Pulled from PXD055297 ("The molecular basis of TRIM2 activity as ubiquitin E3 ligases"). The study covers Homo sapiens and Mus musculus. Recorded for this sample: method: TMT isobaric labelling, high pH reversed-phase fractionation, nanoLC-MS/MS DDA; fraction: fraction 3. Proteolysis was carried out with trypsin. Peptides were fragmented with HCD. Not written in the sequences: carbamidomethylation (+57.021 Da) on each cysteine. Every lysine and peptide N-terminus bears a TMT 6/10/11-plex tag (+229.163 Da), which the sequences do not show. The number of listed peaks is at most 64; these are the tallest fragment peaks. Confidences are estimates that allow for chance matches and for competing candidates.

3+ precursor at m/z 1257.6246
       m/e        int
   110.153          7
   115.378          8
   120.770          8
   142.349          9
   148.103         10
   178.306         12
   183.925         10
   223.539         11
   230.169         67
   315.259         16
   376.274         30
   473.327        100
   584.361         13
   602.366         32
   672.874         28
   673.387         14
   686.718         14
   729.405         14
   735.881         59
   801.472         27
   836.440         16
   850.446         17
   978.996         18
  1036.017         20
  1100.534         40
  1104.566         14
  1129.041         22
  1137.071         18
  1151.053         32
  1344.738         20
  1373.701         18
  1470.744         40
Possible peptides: {"LAEGEEEKPEEQENETPPATSSEAEQPK": "90%"}
Modifications: only the fixed ones | Precursor mass error: -2.8 ppm | Backbone bonds with an ion: 12 of 27 | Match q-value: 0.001 | From protein: Isoform 2 of Heterochromatin protein 1-binding protein 3 (Hp1bp3, Q3TEA8-2) | Taxon: Mus musculus
Identified fragments: 473.327 [y2]; 230.169 [tag ion]; 735.881 [y12^2+]; 1470.744 [y12]; 1100.534 [b15^2+]; 1151.053 [b16^2+]; 376.274 [y1]; 672.874 [b8^2+]; 801.472 [y5]; 1344.738 [b8]; 1036.017 [b14^2+]; 1373.701 [y11]; 978.996 [b13^2+]; 850.446 [b11^2+]; 315.259 [a1]; 1104.566 [y8]; 729.405 [b5]; 584.361 [y3-17]